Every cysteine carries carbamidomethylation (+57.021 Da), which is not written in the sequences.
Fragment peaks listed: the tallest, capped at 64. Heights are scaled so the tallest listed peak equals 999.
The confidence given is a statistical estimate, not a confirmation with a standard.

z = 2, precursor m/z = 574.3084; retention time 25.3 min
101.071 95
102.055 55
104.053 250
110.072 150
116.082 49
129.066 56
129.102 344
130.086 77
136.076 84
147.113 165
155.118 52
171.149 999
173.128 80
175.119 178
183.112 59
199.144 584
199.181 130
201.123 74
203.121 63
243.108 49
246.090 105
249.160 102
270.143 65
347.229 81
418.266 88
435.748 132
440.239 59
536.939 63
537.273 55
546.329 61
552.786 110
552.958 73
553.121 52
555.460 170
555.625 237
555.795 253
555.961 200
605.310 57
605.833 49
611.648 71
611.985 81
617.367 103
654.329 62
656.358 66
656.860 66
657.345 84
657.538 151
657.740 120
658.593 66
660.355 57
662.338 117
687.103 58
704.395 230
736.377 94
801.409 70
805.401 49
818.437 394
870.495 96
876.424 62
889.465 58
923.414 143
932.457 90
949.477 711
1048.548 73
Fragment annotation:
| m/z | ion |
|---|---|
| 147.113 | y1+ |
| 347.229 | y3+ |
| 418.266 | y4+ |
| 546.329 | y5+ |
| 617.367 | y6+ |
| 704.395 | y7+ |
| 818.437 | y8+ |
| 949.477 | y9+ |
| 1048.548 | y10+ |
| 199.144 | b2+ |
| 129.102 | y1-H2O+ |
| 130.086 | y1-NH3+ |
| 801.409 | y8-NH3+ |
| 932.457 | y9-NH3+ |
| 171.149 | a2+ |
| 173.128 | internal SI-CO |
| 183.112 | internal SI-H2O |
| 201.123 | internal SI |
| 246.090 | internal MN |
| 101.071 | immonium Q |
| 104.053 | immonium M |
Peptide call: VVMNSAQASIK (prob. 0.90)
Modifications: none; Elemental formula: C48H86N14O16S; Calculated monoisotopic mass: 1146.6067 Da; Matched intensity: 54%; Bonds covered: 9 of 10; Taxon: Homo sapiens; Residues whose order the peaks leave open: S9-I10

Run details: This sample is of Homo sapiens origin. Experimental condition: strain: HEK293T; medium: DMEM with 10% fetal calf serum and 2 mM glutamine; method: Q Exactive, HCD, label-free. Cleaved with trypsin. Peptides were fragmented with HCD.